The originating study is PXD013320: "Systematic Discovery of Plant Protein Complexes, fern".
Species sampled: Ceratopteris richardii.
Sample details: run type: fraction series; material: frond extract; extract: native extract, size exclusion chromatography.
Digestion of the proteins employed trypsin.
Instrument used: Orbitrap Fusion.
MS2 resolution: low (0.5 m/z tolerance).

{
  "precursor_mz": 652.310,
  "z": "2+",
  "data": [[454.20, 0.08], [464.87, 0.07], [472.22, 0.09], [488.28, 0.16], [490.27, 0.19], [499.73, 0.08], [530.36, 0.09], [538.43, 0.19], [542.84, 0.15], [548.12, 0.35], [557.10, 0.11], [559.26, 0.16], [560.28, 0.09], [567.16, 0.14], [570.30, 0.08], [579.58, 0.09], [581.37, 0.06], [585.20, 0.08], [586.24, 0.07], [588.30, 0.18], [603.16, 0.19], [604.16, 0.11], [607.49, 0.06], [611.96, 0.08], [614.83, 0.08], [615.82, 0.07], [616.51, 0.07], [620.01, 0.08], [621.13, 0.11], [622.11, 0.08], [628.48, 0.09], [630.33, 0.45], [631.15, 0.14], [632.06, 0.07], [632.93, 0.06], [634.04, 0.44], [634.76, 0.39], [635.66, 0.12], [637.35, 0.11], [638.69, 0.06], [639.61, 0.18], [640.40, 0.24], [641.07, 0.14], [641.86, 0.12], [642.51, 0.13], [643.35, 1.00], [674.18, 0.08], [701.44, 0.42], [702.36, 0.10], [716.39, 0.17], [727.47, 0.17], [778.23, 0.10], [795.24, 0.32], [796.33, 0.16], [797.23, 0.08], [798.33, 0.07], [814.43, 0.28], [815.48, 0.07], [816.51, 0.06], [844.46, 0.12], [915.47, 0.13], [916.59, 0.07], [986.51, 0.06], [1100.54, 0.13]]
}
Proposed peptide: SADDAQLLEDAR
Certainty: highly likely
Calculated monoisotopic mass: 1302.6052 Da; Matched intensity: 30%; Cleavages seen: 5 of 11; From protein: Uncharacterized protein (KP509_06G043200, A0A8T2UMG0); Residues: 90-101
Interpreted peaks:
472.22: y4-H2O+
490.27: y4+
570.30: b6-H2O+
588.30: b6+
643.35: precursor-H2O++
701.44: b7+
702.36: b7+ isotope
716.39: y6+
814.43: b8+
815.48: b8+ isotope
844.46: y7+
915.47: y8+
916.59: y8+ isotope